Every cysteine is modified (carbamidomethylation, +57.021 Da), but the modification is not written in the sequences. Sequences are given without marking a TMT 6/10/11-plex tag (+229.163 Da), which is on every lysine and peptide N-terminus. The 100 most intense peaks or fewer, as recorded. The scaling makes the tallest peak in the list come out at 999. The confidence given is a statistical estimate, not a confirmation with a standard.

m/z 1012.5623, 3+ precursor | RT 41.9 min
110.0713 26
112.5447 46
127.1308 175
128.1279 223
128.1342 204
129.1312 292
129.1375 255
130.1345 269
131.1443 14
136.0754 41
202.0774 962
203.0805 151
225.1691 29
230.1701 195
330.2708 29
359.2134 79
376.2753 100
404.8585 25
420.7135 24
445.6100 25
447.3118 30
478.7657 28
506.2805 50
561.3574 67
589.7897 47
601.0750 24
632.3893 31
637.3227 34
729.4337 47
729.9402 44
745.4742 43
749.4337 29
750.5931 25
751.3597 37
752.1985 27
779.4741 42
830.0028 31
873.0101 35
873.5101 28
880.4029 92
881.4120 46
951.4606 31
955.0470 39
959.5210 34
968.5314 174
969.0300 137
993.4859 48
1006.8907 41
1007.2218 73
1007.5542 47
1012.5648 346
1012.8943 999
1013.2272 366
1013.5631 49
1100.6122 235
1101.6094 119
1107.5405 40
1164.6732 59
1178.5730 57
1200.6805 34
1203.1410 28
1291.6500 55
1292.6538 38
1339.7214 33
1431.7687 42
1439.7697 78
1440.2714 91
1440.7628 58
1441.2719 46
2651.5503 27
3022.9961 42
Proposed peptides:
#1 EFMNELNAISTVKPEELANAK (confidence 99%)
Molecular formula: C126[13C]12H226N29[15N]3O41S
Calculated monoisotopic mass: 3034.6618 Da
Mass error: +1.1 ppm
Order not fixed by the main ion series: S10-V12, P14-E16
Peak assignments:
tag reporter 127.1308
tag reporter 128.1279
tag reporter 128.1342
tag reporter 129.1312
tag reporter 129.1375
tag reporter 130.1345
tag reporter 131.1443
cleaved tag 230.1701
b1 359.2134
y1 376.2753
y2 447.3118
b2 506.2805
y3 561.3574
y4 632.3893
b3 637.3227
y9^2+ 729.4337
y9^2+ iso1 729.9402
y5 745.4742
b4 751.3597
y12^2+ 873.0101
y12^2+ iso1 873.5101
b5 880.4029
b5 iso1 881.4120
b13-H2O^2+ 959.5210
b13^2+ 968.5314
b13^2+ iso1 969.0300
b6 993.4859
precursor-NH3^3+ 1006.8907
precursor-NH3^3+ iso1 1007.2218
precursor-NH3^3+ iso2 1007.5542
precursor^3+ 1012.5648
precursor^3+ iso1 1012.8943
precursor^3+ iso2 1013.2272
precursor^3+ iso3 1013.5631
y8 1100.6122
y8 iso1 1101.6094
b7 1107.5405
b8 1178.5730
b9 1291.6500
b9 iso1 1292.6538

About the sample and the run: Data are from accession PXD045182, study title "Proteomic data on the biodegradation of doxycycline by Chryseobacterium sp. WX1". Sample from Chryseobacterium sp. P567. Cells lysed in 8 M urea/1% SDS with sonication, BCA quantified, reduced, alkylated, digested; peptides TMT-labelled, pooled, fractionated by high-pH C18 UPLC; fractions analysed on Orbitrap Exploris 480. The sample: strain: WX1; material: cells; time: 24 h; medium: doxycycline degradation medium. Cleaved with trypsin. Instrument and fragmentation method: Orbitrap Exploris 480, HCD.